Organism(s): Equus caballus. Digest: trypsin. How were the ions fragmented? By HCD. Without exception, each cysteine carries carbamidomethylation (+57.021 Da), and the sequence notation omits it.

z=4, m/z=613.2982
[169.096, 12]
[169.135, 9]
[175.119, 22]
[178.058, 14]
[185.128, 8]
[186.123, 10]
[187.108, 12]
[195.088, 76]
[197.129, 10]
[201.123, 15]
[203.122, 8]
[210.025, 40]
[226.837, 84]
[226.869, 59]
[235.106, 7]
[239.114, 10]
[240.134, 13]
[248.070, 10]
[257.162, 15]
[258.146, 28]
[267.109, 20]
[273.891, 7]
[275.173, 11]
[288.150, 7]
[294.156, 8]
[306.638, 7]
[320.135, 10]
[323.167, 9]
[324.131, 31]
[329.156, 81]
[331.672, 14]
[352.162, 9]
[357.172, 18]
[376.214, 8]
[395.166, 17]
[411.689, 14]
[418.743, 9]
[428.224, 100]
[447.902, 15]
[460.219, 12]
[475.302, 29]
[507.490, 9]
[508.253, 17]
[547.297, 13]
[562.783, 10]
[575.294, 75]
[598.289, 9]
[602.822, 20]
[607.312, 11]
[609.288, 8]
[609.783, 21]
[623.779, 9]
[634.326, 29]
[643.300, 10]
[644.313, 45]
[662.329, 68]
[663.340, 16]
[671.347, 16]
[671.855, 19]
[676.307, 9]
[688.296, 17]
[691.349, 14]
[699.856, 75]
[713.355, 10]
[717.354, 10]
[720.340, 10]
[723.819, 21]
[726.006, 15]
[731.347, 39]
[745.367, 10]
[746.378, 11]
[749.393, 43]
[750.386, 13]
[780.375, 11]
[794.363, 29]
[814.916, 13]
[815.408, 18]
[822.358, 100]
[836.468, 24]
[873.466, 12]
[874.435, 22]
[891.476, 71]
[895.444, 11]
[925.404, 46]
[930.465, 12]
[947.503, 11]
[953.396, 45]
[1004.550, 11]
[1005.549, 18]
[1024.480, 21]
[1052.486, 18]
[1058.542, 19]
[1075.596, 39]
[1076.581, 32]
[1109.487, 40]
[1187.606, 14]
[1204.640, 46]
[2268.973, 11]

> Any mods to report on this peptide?
The answer is no.

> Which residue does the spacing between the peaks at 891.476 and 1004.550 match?
The two peaks differ by 113.074; this matches leucine or isoleucine (L/I), residue mass 113.084.

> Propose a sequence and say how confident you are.
RGDVFSCMVGHEALPRDFTQK
Match probability: 99%

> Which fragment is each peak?
185.128 int AL, 195.088 int GH, 235.106 int FS, 239.114 int HE-CO, 248.070 int SC, 257.162 y2-H2O, 258.146 y2-NH3, 267.109 int HE, 275.173 y2, 288.150 b5^2+, 294.156 int VGH, 324.131 int GHE, 329.156 b3, 331.672 b6^2+, 376.214 y3, 395.166 int GHEA, 411.689 b7^2+, 428.224 b4, 447.902 y11^3+, 547.297 a5, 575.294 b5, 602.822 y10^2+, 623.779 b11^2+, 643.300 b17^3+, 644.313 b6-H2O, 662.329 b6, 671.347 y11^2+, 671.855 y11^2+ 13C, 688.296 b12^2+, 691.349 y12-NH3^2+, 699.856 y12^2+, 723.819 b13^2+, 726.006 b19^3+, 745.367 int PRDFTQ, 749.393 y13^2+, 794.363 a7, 814.916 y14^2+, 822.358 b7, 873.466 y7-H2O, 874.435 y7-NH3, 891.476 y7, 925.404 a8, 953.396 b8, 1004.550 y8, 1052.486 b9, 1058.542 y9-NH3, 1075.596 y9, 1109.487 b10, 1187.606 y10-NH3, 1204.640 y10